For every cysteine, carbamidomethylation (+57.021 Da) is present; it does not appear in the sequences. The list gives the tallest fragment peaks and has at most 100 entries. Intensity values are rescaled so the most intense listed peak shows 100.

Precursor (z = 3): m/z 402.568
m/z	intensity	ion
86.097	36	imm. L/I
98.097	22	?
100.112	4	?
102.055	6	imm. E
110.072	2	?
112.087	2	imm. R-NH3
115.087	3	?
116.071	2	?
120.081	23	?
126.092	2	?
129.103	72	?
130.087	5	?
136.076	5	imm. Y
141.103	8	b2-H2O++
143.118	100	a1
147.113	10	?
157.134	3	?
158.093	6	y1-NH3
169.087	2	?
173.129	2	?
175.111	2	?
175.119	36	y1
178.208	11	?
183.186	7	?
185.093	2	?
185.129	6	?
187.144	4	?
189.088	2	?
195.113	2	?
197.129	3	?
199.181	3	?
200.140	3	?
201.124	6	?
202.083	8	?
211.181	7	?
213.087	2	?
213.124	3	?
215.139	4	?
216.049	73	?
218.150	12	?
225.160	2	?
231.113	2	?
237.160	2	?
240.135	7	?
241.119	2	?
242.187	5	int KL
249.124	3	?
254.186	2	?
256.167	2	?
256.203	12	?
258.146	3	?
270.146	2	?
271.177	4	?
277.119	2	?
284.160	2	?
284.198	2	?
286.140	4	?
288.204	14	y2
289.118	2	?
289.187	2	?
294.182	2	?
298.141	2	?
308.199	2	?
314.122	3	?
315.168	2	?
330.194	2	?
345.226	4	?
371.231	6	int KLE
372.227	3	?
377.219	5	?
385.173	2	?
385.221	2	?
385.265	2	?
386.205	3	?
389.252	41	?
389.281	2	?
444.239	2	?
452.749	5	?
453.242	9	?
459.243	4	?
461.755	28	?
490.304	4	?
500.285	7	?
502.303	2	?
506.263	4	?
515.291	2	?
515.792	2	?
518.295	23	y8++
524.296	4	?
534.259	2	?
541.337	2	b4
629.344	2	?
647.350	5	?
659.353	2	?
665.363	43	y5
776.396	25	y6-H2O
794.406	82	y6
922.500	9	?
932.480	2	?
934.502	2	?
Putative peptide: [Acetyl]-KKLEN[Deamidated]YVLR, probability 60% or [Acetyl]-KLKEN[Deamidated]YVLR, probability 35%
These differ by one swap of neighbours.
Precursor neutral mass: 1204.682 Da

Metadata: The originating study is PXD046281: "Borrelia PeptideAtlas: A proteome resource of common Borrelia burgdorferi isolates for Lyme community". Species of origin: Borreliella burgdorferi. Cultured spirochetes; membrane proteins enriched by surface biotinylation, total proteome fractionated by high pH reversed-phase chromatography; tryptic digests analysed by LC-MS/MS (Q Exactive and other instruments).